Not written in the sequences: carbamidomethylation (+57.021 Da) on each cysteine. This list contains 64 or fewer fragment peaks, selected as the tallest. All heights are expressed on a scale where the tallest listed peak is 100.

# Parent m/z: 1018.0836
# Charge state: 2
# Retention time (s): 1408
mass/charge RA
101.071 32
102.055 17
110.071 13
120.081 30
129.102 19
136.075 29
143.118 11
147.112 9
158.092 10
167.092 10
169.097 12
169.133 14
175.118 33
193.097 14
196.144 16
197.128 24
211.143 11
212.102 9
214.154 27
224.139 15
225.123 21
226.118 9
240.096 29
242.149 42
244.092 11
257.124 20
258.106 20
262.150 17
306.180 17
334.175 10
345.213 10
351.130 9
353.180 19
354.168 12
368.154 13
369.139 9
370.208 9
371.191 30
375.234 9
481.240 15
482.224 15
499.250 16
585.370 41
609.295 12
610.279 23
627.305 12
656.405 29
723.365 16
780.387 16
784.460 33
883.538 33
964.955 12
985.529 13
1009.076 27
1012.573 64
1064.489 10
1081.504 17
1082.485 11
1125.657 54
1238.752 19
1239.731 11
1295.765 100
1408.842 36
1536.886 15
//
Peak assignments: {"y1": 175.118, "y2": 262.150, "y3": 375.234, "y5": 585.370, "y6": 656.405, "y7": 784.460, "y8": 883.538, "y9": 1012.573, "y10": 1125.657, "y11": 1238.752, "y12": 1295.765, "y13": 1408.842, "y14": 1536.886, "b2": 242.149, "b3": 371.191, "b4": 499.250, "b5": 627.305, "y1-NH3": 158.092, "b2-H2O": 224.139, "b2-NH3": 225.123, "b3-H2O": 353.180, "b3-NH3": 354.168, "b4-H2O": 481.240, "b4-NH3": 482.224, "b5-H2O": 609.295, "b5-NH3": 610.279, "b6-NH3": 723.365, "b7-NH3": 780.387, "a1": 101.071, "a2": 214.154, "parent-H2O^2+": 1009.076, "int(AP)": 169.097, "int(PI)": 211.143, "int(EQ-H2O)": 240.096, "int(QQ)": 257.124, "int(EQ)": 258.106, "int(QQL)": 370.208, "immonium E": 102.055}
Rank 1: QLEQQLGLIEVQAPILSR
Est. probability: 0.99
Modified residues: none
Mass error: +2.6 ppm
Neutral mass: 2034.153 Da
Order taken from the database: Q1-L2, P14-I15

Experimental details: Proteins were digested with trypsin. The instrument was Q Exactive HF, and the fragmentation method was HCD.